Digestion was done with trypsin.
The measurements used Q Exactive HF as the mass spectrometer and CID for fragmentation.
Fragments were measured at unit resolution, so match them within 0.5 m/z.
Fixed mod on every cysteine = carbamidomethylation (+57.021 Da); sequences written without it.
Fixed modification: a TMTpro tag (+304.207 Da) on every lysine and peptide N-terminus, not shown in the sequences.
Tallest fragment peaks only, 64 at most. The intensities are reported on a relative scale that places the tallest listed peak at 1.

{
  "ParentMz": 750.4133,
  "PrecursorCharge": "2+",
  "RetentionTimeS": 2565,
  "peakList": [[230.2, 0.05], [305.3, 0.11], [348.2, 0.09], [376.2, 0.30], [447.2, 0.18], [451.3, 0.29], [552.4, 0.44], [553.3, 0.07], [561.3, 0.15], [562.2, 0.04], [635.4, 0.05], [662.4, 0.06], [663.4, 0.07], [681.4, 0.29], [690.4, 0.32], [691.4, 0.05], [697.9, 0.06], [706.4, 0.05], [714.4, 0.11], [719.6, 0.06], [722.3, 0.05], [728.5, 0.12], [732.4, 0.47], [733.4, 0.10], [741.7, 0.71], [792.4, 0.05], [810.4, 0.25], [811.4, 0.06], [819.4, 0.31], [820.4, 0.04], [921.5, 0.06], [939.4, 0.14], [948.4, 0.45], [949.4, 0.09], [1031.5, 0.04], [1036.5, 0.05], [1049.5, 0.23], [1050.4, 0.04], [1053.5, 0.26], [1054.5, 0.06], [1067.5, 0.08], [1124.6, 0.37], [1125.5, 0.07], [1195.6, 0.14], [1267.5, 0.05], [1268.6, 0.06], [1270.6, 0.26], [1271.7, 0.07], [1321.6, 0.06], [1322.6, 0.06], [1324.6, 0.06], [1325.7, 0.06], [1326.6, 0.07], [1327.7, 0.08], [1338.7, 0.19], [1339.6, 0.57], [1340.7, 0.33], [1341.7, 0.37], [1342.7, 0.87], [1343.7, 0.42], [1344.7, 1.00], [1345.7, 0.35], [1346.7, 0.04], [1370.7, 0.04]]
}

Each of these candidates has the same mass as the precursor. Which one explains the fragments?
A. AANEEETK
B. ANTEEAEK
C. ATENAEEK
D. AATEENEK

Option: A; peptide: AANEEETK.

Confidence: almost certain
Labelled peaks:
mz,ion
348.2,a1
376.2,b1
447.2,b2
451.3,y1
552.4,y2
553.3,y2 isotope
561.3,b3
562.2,b3 isotope
662.4,a4
663.4,y3-H2O
681.4,y3
690.4,b4
691.4,b4 isotope
741.7,prec-H2O^2+
792.4,y4-H2O
810.4,y4
811.4,y4 isotope
819.4,b5
820.4,b5 isotope
921.5,y5-H2O
939.4,y5
948.4,b6
949.4,b6 isotope
1031.5,b7-H2O
1036.5,y6-NH3
1049.5,b7
1050.4,b7 isotope
1053.5,y6
1054.5,y6 isotope
1124.6,y7
1125.5,y7 isotope